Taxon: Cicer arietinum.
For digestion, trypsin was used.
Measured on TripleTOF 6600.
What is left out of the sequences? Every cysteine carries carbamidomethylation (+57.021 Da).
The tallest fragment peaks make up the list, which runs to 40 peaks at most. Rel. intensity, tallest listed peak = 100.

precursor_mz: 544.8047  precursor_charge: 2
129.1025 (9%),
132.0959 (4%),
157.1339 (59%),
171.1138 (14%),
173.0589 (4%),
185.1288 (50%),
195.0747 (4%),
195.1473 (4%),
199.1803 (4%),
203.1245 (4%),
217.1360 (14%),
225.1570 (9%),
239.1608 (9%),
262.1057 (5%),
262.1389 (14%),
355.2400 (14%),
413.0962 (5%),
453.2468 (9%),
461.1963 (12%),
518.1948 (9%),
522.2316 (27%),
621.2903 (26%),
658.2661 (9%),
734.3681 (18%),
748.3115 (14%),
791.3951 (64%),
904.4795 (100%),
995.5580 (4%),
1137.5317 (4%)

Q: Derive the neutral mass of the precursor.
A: It is 1087.595 Da, since (m/z − 1.00728) × 2 gives that value.

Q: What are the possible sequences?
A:
- AIIGLVMEDK - 0.99

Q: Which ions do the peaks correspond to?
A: [(129.1025, "y(1)-H2O"), (157.1339, "a(2)"), (171.1138, "internal-IG"), (185.1288, "b(2)"), (262.1389, "y(2)"), (355.2400, "b(4)"), (621.2903, "y(5)"), (734.3681, "y(6)"), (791.3951, "y(7)"), (904.4795, "y(8)")]

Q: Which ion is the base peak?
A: m/z 904.4795 = y(8); the last 8 residues (IGLVMEDK), charge 1+.

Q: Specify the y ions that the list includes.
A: y2, y5, y6, y7 and y8.